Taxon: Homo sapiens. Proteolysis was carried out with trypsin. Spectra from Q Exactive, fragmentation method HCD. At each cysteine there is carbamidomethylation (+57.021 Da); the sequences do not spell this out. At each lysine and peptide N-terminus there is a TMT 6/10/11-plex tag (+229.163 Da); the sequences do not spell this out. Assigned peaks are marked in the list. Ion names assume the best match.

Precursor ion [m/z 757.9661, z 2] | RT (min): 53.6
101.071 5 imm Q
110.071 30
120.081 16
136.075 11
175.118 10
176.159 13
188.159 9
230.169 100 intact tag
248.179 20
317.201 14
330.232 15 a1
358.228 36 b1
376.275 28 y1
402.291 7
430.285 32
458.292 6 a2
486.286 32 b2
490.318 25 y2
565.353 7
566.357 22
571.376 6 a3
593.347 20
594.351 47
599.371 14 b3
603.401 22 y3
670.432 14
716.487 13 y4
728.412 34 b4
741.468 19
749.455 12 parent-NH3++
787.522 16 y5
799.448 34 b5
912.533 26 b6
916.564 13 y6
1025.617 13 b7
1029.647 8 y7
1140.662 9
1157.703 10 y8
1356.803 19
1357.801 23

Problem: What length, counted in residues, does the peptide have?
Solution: Number of residues: 9.

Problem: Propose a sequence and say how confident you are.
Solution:
1) QQLEALLNK 99%

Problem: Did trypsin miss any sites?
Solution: Missed sites: 0.

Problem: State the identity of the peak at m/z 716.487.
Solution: The peak at m/z 716.487 belongs to y4, i.e. the last 4 residues (LLNK), charge 1+.

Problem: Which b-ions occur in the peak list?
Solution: b1, b2, b3, b4, b5, b6 and b7.